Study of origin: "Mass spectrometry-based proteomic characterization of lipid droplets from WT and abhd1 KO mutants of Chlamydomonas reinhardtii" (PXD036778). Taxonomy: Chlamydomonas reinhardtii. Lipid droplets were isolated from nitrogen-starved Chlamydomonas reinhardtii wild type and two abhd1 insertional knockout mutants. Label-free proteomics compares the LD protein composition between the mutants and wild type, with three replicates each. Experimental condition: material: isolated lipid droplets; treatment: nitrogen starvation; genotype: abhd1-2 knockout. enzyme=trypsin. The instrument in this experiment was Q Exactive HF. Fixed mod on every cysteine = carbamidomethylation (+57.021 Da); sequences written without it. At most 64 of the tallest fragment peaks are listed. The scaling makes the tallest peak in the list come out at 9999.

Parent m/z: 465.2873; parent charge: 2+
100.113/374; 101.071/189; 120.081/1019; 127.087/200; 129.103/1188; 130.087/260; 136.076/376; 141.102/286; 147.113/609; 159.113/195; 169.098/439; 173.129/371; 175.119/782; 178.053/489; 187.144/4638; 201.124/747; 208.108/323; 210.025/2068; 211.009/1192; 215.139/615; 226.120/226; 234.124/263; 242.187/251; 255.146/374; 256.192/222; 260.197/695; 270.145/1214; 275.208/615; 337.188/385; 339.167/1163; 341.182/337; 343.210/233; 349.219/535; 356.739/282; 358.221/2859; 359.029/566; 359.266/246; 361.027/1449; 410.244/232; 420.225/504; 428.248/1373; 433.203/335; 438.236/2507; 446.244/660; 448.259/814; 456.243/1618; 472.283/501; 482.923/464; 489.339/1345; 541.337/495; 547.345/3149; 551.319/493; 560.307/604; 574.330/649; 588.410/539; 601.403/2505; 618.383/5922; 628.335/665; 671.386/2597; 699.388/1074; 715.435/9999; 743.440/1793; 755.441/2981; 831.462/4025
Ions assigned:
y1 +K 147.113
y2 +L 260.197
y3 +V 359.266
y5 +TS 547.345
y6 +A 618.383
y7 +P 715.435
y7++ 358.221
b2 +TL 215.139
y1-H2O 129.103
y1-NH3 130.087
y2-H2O 242.187
y7-H2O++ 349.219
a2 187.144
int(PAT) 270.145
int(PATSV) 456.243
Best candidate: TLPATSVLK
Confidence: almost certain
Mods: none
Formula: C42H76N10O13
Calculated mass: 928.5593 Da
Precursor mass error: +0.8 ppm
Organism: Chlamydomonas reinhardtii
Neutral mass: 928.560 Da
Residues the ladder does not order: T1-L2, T5-S6